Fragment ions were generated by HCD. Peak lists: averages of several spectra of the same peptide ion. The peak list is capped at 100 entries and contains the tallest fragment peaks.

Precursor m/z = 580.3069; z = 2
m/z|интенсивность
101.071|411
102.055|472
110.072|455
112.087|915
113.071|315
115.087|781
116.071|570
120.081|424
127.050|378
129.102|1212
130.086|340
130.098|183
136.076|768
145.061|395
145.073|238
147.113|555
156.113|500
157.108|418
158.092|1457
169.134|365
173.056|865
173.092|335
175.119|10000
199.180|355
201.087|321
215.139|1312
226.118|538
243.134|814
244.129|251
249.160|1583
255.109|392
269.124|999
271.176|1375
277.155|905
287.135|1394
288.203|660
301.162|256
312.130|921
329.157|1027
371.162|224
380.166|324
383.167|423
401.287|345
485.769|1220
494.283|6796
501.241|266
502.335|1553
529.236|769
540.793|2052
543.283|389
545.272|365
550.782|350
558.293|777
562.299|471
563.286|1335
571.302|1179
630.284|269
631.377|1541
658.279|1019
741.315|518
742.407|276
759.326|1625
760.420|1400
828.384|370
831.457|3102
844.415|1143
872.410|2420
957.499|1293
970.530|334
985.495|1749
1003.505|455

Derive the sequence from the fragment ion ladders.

The precursor is at m/z 580.3069, its charge is 2+, and its neutral mass is 1158.599 Da.

Reading the y ions from the C-terminus, with water plus a proton (19.018) as the start:
y1 175.119: +156.101 = R
y2 288.203: +113.084 = L/I
y3 401.287: +113.084 = L/I
y4 502.335: +101.048 = T
y5 631.377: +129.042 = E
y6 760.420: +129.043 = E
y7 831.457: +71.037 = A
Remaining mass between the last y ion and MH+: 328.15 = an unresolved gap

b ions in order from the N-terminus, measured from a proton (1.007):
b2 173.056: +172.049 = a gap (could be D + G, in either order)
b3 329.157: +156.101 = R
b5 529.236: +200.079 = a gap (could be A + E, or C + P, in either order)
b6 658.279: +129.043 = E
b7 759.326: +101.047 = T
b8 872.410: +113.084 = L/I
b9 985.495: +113.085 = L/I
How far from the last b ion to MH+ minus water? 156.10 = R

That gives [172.049 Da]RAEETLLR; these steps do not settle the rest. L stands for leucine or isoleucine, which have the same mass.

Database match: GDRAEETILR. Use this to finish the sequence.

GD accounts for the 172.049 gap (calc. 172.048).
Calculated mass 1158.599 Da; observed 1158.599 Da.

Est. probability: 0.99
Annotation: y1 at 175.119; y2 at 288.203; y3 at 401.287; y4 at 502.335; y5 at 631.377; y6 at 760.420; y7 at 831.457; y8 2+ at 494.283; b2 at 173.056; b3 at 329.157; b5 at 529.236; b6 at 658.279; b7 at 759.326; b7 2+ at 380.166; b8 at 872.410; b9 at 985.495; y1-H2O at 157.108; y1-NH3 at 158.092; y2-NH3 at 271.176; y6-H2O at 742.407; y8-NH3 at 970.530; y8-NH3 2+ at 485.769; y9-NH3 2+ at 543.283; b3-NH3 at 312.130; b4-NH3 at 383.167; b7-H2O at 741.315; b7-H2O 2+ at 371.162; a2 at 145.061; a3 at 301.162; a5 at 501.241; a6 at 630.284; a8 at 844.415; a9 at 957.499; p-H2O 2+ at 571.302; internal AE-CO at 173.092; internal AE at 201.087; internal TI at 215.139; E immonium at 102.055; R-NH3 immonium at 112.087